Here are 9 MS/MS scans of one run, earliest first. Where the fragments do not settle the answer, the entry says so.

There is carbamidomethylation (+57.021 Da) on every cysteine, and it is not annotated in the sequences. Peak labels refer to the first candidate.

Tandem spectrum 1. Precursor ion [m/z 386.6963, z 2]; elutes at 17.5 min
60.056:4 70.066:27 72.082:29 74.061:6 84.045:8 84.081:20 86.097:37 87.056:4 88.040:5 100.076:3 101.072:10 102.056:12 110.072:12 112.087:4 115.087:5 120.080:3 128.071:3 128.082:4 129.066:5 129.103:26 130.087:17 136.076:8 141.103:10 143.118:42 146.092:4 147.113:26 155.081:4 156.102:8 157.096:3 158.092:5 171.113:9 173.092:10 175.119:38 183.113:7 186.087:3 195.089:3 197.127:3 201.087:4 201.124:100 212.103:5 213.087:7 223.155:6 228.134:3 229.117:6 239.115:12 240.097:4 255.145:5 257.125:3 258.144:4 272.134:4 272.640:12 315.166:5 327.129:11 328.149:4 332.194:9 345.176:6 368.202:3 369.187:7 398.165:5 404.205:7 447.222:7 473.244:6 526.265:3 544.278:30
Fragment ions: 147.113 -> y1 +K, 332.194 -> y3 +NA, 447.222 -> y4 +D, 544.278 -> y5 +P, 272.640 -> y5++, 229.117 -> b2 +DI, 129.103 -> y1-H2O, 130.087 -> y1-NH3, 315.166 -> y3-NH3, 526.265 -> y5-H2O, 88.040 -> a1, 201.124 -> a2, 158.092 -> int NA-CO, 186.087 -> int NA, 213.087 -> int PD, 327.129 -> int PDN, 398.165 -> int PDNA, 70.066 -> Imm-P, 84.081 -> Imm-K-NH3, 86.097 -> Imm-L/I, 87.056 -> Imm-N
Likeliest peptide: DIPDNAK
Confidence: 40%
Could also be: none

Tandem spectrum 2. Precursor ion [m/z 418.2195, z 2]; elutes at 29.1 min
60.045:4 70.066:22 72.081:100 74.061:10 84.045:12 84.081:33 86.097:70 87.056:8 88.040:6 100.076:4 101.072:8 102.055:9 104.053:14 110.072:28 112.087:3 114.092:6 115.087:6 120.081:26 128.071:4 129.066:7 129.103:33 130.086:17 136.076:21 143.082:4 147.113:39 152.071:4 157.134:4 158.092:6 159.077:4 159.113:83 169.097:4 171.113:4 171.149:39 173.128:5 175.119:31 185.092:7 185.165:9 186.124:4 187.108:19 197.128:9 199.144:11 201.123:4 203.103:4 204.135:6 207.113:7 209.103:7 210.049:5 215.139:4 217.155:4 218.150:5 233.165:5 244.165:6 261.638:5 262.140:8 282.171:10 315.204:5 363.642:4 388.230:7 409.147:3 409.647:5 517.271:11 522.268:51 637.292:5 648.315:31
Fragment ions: nothing assigned
Likeliest peptide: none found

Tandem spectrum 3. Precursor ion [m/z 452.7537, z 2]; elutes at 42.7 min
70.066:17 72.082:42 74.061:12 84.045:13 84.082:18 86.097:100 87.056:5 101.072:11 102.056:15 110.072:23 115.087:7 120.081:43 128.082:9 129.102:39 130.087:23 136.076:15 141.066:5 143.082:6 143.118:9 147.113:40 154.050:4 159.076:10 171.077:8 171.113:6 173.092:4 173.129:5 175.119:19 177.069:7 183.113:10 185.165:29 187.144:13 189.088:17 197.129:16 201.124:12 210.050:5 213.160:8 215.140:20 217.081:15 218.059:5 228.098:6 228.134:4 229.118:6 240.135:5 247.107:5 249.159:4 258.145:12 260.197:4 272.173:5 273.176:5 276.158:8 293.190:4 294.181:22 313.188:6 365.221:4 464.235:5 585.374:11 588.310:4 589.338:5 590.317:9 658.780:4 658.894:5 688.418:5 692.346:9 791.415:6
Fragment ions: 147.113 -> y1 +K, 276.158 -> y2 +E, 464.235 -> y4 +ST, 692.346 -> y6 +DI, 791.415 -> y7 +V, 213.160 -> b2 +IV, 129.102 -> y1-H2O, 130.087 -> y1-NH3, 258.145 -> y2-H2O, 185.165 -> a2, 72.082 -> Imm-V, 74.061 -> Imm-T, 84.045 -> Imm-E-H2O, 84.082 -> Imm-K-NH3, 86.097 -> Imm-L/I, 102.056 -> Imm-E
Likeliest peptide: IVDISTEK
Confidence: 80%
Could also be: none

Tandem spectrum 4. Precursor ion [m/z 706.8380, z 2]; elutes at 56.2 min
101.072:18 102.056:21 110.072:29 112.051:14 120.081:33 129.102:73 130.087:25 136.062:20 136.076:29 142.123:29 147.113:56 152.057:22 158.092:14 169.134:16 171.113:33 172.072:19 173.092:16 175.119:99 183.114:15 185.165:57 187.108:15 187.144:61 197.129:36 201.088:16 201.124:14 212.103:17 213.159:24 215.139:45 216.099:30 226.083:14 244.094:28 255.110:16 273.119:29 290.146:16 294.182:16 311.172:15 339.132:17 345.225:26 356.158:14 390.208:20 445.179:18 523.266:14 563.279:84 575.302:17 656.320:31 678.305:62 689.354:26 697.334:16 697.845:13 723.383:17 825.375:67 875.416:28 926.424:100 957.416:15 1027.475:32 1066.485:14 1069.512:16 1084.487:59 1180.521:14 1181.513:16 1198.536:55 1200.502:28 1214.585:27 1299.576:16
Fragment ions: nothing assigned
Likeliest peptide: not identified

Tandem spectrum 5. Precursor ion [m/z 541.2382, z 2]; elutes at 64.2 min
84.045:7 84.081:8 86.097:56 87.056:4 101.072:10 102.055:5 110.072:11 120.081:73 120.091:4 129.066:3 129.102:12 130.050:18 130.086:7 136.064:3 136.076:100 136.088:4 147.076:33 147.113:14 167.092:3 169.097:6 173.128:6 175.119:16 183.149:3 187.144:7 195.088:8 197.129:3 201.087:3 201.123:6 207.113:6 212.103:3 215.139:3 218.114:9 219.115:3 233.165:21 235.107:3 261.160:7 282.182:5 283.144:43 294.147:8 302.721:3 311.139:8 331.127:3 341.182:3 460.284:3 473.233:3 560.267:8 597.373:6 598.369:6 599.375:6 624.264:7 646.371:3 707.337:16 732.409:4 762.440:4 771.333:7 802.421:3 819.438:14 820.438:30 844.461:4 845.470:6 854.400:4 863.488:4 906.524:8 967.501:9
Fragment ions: 147.113 -> y1 +K, 294.147 -> y2 +M[+15.9949], 624.264 -> y5 +SNE, 771.333 -> y6 +F, 311.139 -> b2 +YF, 129.102 -> y1-H2O, 130.086 -> y1-NH3, 473.233 -> y4-CH4SO, 560.267 -> y5-CH4SO, 707.337 -> y6-CH4SO, 854.400 -> y7-CH4SO, 283.144 -> a2, 331.127 -> int SNE, 84.045 -> Imm-E-H2O, 84.081 -> Imm-K-NH3, 87.056 -> Imm-N, 102.055 -> Imm-E, 120.081 -> Imm-F, 136.076 -> Imm-Y
Likeliest peptide: YFFSNEM[+15.9949]K
Confidence: 55%
Could also be: none

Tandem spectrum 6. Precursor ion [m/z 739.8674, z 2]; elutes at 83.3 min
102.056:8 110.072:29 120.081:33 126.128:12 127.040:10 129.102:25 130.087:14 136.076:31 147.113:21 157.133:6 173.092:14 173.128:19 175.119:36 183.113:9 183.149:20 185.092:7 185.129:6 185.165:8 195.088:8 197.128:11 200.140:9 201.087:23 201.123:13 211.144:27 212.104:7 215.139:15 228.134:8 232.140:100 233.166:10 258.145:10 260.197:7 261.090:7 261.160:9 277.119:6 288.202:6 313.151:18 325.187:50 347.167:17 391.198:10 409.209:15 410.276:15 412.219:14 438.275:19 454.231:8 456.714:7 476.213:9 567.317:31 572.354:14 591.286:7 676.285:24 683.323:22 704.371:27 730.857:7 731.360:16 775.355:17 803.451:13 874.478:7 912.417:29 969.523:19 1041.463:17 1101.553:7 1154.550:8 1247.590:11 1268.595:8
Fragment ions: 175.119 -> y1 +R, 232.140 -> y2 +G, 347.167 -> y3 +D, 200.140 -> b2 +KA, 1247.590 -> b10, 183.113 -> b2-NH3, 731.360 -> p-NH3++
Likeliest peptide: KAWWM[+15.9949]GRSLDGR
Confidence: 20%
Could also be: AEINSM[+15.9949]LDETALR (confidence 15%)
More than one sequence is compatible with the scan.

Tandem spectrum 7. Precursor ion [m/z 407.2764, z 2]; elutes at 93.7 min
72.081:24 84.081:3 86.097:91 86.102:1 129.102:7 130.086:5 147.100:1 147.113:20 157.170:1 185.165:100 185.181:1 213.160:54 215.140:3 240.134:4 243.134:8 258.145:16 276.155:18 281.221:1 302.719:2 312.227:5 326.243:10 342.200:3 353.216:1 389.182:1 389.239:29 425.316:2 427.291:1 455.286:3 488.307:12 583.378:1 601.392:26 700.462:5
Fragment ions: 147.113 -> y1 +K, 276.155 -> y2 +E, 389.239 -> y3 +L, 488.307 -> y4 +V, 601.392 -> y5 +L, 700.462 -> y6 +V, 213.160 -> b2 +LV, 326.243 -> b3 +L, 425.316 -> b4 +V, 129.102 -> y1-H2O, 130.086 -> y1-NH3, 258.145 -> y2-H2O, 583.378 -> y5-H2O, 185.165 -> a2, 215.140 -> int LE-CO, 243.134 -> int LE, 312.227 -> int VLV, 342.200 -> int VLE, 455.286 -> int LVLE, 72.081 -> Imm-V, 84.081 -> Imm-K-NH3, 86.097 -> Imm-L/I
Likeliest peptide: LVLVLEK
Confidence: 95%
Could also be: none

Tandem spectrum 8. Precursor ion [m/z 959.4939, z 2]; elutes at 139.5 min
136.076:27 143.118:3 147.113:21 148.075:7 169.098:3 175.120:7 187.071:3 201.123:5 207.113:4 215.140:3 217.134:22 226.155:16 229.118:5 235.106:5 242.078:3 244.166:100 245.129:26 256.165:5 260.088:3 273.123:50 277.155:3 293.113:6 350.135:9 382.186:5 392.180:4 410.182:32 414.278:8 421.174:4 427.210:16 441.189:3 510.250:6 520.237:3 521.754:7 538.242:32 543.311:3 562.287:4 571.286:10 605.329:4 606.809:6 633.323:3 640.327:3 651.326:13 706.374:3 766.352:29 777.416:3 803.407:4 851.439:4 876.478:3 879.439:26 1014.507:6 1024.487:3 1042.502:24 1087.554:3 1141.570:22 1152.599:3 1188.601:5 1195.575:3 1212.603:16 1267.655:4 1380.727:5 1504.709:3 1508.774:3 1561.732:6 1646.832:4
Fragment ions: nothing assigned
Likeliest peptide: no reliable match

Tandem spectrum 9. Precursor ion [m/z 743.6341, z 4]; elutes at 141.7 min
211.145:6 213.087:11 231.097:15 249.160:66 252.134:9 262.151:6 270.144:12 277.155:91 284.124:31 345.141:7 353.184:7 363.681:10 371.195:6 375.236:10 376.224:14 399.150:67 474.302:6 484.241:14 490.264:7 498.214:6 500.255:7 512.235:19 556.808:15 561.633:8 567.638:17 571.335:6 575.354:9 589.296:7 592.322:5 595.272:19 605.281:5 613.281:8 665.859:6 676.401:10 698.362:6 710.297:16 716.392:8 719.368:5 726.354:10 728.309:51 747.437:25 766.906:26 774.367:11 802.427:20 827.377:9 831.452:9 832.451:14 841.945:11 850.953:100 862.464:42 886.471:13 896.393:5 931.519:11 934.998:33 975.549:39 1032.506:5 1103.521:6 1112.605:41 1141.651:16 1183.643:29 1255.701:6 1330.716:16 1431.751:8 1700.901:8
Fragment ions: nothing assigned
Likeliest peptide: not identified

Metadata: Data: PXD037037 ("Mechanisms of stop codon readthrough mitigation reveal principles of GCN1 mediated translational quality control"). Organisms in this study: Caenorhabditis elegans and Homo sapiens. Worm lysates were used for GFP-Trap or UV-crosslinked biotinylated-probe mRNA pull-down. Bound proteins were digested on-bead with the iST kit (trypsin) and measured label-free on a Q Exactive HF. Enzyme used for proteolysis: trypsin. MS2 spectra: HCD, acquired on Q Exactive HF.